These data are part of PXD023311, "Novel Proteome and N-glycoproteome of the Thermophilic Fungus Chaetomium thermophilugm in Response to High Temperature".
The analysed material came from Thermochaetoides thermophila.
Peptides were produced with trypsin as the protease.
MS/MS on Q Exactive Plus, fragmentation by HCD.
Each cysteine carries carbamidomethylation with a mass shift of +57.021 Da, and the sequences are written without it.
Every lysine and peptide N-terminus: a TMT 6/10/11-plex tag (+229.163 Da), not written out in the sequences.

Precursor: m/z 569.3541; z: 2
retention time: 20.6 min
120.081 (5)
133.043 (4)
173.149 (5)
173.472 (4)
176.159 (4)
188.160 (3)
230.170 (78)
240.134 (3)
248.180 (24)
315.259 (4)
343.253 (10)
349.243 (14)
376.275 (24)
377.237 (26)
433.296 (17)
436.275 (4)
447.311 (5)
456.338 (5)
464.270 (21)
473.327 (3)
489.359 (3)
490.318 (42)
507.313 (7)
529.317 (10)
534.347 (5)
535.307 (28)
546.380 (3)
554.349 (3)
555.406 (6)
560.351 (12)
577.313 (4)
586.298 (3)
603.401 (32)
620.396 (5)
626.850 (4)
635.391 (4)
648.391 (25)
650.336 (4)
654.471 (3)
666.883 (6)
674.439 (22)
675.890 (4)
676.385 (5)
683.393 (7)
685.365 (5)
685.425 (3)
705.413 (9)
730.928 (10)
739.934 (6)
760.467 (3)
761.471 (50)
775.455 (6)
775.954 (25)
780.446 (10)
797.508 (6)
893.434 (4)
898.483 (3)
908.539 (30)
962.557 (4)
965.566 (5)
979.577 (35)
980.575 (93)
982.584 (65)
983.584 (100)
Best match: FSALGGK (near certain)
Mods: only the fixed ones
Theoretical neutral mass: 1136.6959 Da
Matched intensity: 43%
Cleavages seen: 6 of 6
Protein's organism: Chaetomium thermophilum
Precursor neutral mass: 1136.694 Da
Ion assignments: 120.081 Imm-F; 230.170 whole tag; 349.243 a1; 376.275 y1; 377.237 b1; 433.296 y2; 436.275 a2; 464.270 b2; 490.318 y3; 507.313 a3; 535.307 b3; 560.351 precursor-H2O++; 603.401 y4; 620.396 a4; 648.391 b4; 674.439 y5; 705.413 b5; 761.471 y6